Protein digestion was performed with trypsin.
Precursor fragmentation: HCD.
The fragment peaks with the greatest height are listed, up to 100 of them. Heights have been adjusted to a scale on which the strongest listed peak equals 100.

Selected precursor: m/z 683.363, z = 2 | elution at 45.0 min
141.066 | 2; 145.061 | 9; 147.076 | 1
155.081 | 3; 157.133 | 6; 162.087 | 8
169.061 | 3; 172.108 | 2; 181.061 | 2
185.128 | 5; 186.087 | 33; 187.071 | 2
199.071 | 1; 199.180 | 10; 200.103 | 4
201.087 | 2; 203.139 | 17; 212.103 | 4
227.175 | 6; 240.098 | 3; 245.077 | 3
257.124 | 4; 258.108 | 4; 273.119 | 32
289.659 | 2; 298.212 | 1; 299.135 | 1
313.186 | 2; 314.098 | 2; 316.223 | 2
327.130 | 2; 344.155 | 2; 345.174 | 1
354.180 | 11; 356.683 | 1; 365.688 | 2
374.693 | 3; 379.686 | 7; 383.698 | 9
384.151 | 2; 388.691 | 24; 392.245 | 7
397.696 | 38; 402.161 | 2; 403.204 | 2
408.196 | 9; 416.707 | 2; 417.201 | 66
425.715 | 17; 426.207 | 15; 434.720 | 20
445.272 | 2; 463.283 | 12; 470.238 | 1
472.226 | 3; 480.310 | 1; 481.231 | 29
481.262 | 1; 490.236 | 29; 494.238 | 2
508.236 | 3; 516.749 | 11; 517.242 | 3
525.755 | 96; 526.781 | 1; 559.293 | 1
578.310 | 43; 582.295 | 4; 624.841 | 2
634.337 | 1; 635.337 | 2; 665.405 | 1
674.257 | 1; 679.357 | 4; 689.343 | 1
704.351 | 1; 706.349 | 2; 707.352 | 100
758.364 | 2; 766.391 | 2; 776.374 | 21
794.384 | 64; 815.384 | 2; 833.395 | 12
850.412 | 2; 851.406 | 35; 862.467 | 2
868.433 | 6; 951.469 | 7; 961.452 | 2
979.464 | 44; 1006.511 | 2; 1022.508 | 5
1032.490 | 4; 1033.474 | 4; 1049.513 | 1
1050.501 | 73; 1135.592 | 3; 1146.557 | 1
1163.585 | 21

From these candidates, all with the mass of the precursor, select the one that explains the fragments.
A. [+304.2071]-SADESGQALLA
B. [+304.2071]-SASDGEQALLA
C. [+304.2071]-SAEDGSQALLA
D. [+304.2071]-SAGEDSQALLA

Selected: A, [+304.2071]-SADESGQALLA.

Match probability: 0.99
Ions assigned: 145.061: int. SG | 172.108: int. QA-CO | 185.128: y2-H2O | 186.087: int. GQ | 187.071: int. AD | 199.180: int. LL-CO | 200.103: int. QA | 203.139: y2 | 227.175: int. LL | 245.077: int. DE | 257.124: int. GQA | 273.119: int. SGQ | 298.212: y3-H2O | 313.186: int. QAL | 316.223: y3 | 344.155: int. SGQA | 392.245: b1 | 402.161: int. ESGQ | 445.272: b2-H2O | 463.283: b2 | 578.310: b3 | 679.357: a4 | 689.343: b4-H2O | 707.352: b4 | 766.391: a5 | 776.374: b5-H2O | 794.384: b5 | 833.395: b6-H2O | 851.406: b6 | 951.469: a7 | 961.452: b7-H2O | 979.464: b7 | 1022.508: a8 | 1032.490: b8-H2O | 1033.474: b8-NH3 | 1050.501: b8 | 1135.592: a9 | 1146.557: b9-NH3 | 1163.585: b9